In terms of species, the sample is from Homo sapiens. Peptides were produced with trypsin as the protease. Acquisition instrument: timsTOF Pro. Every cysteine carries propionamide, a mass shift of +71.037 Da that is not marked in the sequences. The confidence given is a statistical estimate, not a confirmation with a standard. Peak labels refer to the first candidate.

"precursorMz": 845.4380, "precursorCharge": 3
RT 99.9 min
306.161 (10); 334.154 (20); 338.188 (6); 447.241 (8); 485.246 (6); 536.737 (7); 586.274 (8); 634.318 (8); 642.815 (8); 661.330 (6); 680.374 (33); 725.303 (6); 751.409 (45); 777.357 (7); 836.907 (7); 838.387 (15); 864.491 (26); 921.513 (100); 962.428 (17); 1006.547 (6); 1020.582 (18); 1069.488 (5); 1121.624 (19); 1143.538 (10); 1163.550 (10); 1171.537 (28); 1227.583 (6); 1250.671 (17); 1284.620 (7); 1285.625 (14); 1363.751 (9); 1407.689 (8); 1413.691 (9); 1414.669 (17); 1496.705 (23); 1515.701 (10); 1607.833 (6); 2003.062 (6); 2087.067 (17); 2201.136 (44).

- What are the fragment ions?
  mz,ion
306.161,a2
334.154,b2
338.188,y2
447.241,b3
536.737,b8(2+)
586.274,b9(2+)
642.815,b10(2+)
680.374,y5
751.409,y6
864.491,y7
921.513,y8
1020.582,y9
1121.624,y10
1143.538,a9
1171.537,b9
1250.671,y11
1284.620,b10
1363.751,y12
1496.705,b12-18
2201.136,y19

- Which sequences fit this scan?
  FWLADCHQVLETVGLATQLYR, 0.99

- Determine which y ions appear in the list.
  y2, y5, y6, y7, y8, y9, y10, y11, y12 and y19.

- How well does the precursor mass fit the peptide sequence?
  +5.3 ppm, based on a calculated m/z of 845.4335.

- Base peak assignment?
  What appears at m/z 921.513 is y8, namely the last 8 residues (GLATQLYR), charge 1+.

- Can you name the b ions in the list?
  b2, b3, b8, b9 and b10.